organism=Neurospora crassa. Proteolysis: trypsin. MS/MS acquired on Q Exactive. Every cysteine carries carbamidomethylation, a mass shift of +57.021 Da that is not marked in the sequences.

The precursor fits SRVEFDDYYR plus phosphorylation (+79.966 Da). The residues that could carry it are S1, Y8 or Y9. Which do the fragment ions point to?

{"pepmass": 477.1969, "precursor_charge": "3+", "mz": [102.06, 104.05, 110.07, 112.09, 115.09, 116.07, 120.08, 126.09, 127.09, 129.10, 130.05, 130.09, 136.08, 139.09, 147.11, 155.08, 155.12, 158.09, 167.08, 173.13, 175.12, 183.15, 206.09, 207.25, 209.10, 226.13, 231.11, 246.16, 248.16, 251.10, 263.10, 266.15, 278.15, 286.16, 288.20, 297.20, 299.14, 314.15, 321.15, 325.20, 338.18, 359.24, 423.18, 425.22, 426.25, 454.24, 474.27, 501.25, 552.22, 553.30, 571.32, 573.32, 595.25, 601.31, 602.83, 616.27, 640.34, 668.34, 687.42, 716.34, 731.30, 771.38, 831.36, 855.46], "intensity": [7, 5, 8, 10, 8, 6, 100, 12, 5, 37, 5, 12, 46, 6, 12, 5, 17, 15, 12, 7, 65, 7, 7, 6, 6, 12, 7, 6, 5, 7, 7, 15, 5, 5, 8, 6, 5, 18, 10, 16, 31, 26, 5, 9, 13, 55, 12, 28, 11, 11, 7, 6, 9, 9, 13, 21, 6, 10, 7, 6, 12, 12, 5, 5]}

S(+79.97)RVEFDDYYR, modified at S1. The signal assigned to y3 at 501.25, y4 at 616.27 and y5 at 731.30 is compatible with S1 and not with Y8. Looking at y2 at 338.18, y3 at 501.25 and y4 at 616.27, the match is with S1, not with Y9.

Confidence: confident
Fragment assignments: 175.12 y1 | 338.18 y2 | 501.25 y3 | 616.27 y4 | 731.30 y5 | 552.22 b4 | 158.09 y1-17 | 321.15 y2-17 | 226.13 b2-98 | 325.20 b3-98 | 454.24 b4-98 | 601.31 b5-98 | 716.34 b6-98 | 831.36 b7-98 | 263.10 int FD | 102.06 immonium E | 112.09 immonium R-17 | 120.08 immonium F | 136.08 immonium Y